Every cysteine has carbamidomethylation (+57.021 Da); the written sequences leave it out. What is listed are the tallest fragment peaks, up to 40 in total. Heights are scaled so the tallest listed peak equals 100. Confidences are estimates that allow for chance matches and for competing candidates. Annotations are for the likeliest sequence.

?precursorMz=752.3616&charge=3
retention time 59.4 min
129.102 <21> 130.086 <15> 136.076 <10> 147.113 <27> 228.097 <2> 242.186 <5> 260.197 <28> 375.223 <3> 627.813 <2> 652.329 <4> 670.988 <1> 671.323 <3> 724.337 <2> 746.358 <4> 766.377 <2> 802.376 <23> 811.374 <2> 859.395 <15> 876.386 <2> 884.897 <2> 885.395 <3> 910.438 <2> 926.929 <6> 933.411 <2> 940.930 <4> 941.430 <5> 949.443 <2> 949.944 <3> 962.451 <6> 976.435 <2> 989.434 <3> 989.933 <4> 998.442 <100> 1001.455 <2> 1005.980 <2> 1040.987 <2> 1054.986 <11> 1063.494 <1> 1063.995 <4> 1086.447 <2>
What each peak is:
* 129.102 = y1-H2O
* 130.086 = y1-NH3
* 136.076 = imm Y
* 147.113 = y1
* 228.097 = b2
* 242.186 = y2-H2O
* 260.197 = y2
* 375.223 = y3
* 627.813 = b11^2
* 652.329 = y5
* 724.337 = b6
* 746.358 = p-H2O^3
* 766.377 = y13^2
* 802.376 = b14^2
* 811.374 = b7
* 859.395 = b15^2
* 910.438 = b8
* 940.930 = b16^2
* 941.430 = b16^2 isotope
* 989.434 = b17-H2O^2
* 989.933 = b17-NH3^2
* 998.442 = b17^2
* 1001.455 = y8
* 1005.980 = y17-NH3^2
* 1054.986 = b18^2
ID: (ac)-ANPNRESVSTRFSDNYDLK (prob. 0.99)
Chemical formula: C95H147N29O35
Error: +0.7 ppm
Matched intensity: 88%
Bonds covered: 10 of 18
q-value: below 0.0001
From protein: calcium/calmodulin-dependent protein kinase (LOC113502491, A0A7E5WIA4)
Location: 2-20
Organism: Trichoplusia ni
Neutral mass: 2254.063 Da
Residues the ladder does not order: A1-N2, P3-E6, S9-R11, F12-D14

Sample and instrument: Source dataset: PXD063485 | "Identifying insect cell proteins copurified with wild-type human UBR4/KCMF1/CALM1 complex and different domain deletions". The material is from Trichoplusia ni. Sample details: strain: High Five cells; material: purified recombinant human UBR4/KCMF1/CALM1 complex with copurified insect proteins; extract: HisTrap affinity and size-exclusion purification. Proteolysis: trypsin. Run on Orbitrap Exploris 480, fragmented with HCD.